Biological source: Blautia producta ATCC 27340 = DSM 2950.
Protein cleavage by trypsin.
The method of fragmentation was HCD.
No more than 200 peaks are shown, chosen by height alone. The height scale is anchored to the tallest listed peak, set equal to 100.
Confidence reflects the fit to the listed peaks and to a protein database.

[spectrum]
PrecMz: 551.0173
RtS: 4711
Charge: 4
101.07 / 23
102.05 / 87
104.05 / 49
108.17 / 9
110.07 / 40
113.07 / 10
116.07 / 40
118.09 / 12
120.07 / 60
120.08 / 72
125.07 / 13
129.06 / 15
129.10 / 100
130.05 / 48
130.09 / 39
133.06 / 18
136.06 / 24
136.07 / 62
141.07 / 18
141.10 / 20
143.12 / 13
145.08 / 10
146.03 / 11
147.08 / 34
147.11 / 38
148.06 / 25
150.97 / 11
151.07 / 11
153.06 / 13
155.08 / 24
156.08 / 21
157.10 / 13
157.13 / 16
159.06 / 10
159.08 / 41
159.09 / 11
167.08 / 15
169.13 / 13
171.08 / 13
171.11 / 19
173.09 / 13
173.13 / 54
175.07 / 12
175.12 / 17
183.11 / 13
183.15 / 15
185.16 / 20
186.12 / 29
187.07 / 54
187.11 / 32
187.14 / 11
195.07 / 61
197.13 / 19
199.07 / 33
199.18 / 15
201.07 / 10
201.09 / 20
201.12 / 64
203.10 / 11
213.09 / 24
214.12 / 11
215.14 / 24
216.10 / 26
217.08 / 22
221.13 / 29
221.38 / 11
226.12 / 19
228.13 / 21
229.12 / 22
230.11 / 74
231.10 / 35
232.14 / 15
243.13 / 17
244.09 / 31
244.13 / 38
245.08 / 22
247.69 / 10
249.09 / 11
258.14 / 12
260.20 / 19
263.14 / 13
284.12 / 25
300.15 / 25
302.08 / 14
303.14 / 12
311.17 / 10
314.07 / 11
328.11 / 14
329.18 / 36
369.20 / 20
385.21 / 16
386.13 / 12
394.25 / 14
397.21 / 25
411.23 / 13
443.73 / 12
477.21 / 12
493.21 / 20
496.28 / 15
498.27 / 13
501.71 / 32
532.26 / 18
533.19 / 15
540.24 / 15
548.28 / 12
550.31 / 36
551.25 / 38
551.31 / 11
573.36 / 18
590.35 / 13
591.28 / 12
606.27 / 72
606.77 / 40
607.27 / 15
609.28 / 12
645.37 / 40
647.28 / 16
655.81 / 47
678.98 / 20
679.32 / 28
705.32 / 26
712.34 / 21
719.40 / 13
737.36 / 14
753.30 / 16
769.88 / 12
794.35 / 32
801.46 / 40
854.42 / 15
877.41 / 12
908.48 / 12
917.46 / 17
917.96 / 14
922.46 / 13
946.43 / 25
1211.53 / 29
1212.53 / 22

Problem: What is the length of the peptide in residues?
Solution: Residue count: 19.

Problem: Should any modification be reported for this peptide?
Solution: No modification to report.

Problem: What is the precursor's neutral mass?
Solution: (m/z − 1.00728) × 4 = 2200.040 Da.

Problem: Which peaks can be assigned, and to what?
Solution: 175.12 is y(1) +R | 232.14 is y(2) +G | 369.20 is y(3) +H | 532.26 is y(4) +Y | 679.32 is y(5) +F | 794.35 is y(6) +D | 922.46 is y(7) +K | 1211.53 is y(10) +SSD | 606.27 is y(10)(2+) | 655.81 is y(11)(2+) +V | 712.34 is y(12)(2+) +I | 854.42 is y(15)(2+) +GLN | 647.28 is b(6)-NH3 | 104.05 is imm. M | 110.07 is imm. H | 120.08 is imm. F | 136.07 is imm. Y | 606.77 is y(10)(2+) M+1 | 1212.53 is y(10) M+1

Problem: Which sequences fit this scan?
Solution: MNTFGLNIVSSDKDFYHGR
How sure: almost certain
Could also be: none close

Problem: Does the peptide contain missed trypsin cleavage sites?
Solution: Number missed: 1, directly after K13.

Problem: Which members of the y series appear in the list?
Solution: y1, y2, y3, y4, y5, y6, y7, y10, y11, y12 and y15.

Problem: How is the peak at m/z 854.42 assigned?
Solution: Peak at m/z 854.42, assigned y(15)(2+): the last 15 residues (GLNIVSSDKDFYHGR), charge 2+.

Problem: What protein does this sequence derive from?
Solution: ATP synthase epsilon chain (atpC, A0ABX6J4H5), residues 1 to 19.